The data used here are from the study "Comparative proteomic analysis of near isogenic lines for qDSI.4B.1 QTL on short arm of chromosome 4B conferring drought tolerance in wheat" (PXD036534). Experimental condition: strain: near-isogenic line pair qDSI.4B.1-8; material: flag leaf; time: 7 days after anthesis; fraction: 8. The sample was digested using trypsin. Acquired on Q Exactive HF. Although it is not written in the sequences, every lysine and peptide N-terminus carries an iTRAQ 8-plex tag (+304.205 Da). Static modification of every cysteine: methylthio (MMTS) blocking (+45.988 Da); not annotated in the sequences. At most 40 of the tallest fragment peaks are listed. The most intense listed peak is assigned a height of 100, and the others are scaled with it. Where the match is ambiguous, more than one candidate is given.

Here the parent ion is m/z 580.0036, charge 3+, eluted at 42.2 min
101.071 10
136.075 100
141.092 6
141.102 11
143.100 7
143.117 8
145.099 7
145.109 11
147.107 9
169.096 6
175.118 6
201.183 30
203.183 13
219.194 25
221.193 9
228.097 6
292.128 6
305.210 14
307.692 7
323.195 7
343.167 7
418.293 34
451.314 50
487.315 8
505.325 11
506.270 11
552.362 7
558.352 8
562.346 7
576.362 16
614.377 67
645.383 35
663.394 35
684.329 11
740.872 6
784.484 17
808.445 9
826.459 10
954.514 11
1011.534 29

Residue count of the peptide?
Residue count: 10.

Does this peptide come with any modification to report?
No reportable modification.

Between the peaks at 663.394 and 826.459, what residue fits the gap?
The distance between the peaks is 163.065, which fits the residue mass of tyrosine (Y), 163.063.

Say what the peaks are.
101.071 (imm. Q), 136.075 (imm. Y), 292.128 (int. YQ), 305.210 (whole tag), 307.692 (y2^2+), 418.293 (b1), 451.314 (y1), 487.315 (b2-H2O), 505.325 (b2), 558.352 (b3-H2O), 576.362 (b3), 614.377 (y2), 645.383 (b4-H2O), 663.394 (b4), 784.484 (y4), 808.445 (b5-H2O), 826.459 (b5), 954.514 (b6), 1011.534 (b7)

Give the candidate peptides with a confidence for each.
ISASYQGIYK
Confidence in the match: firm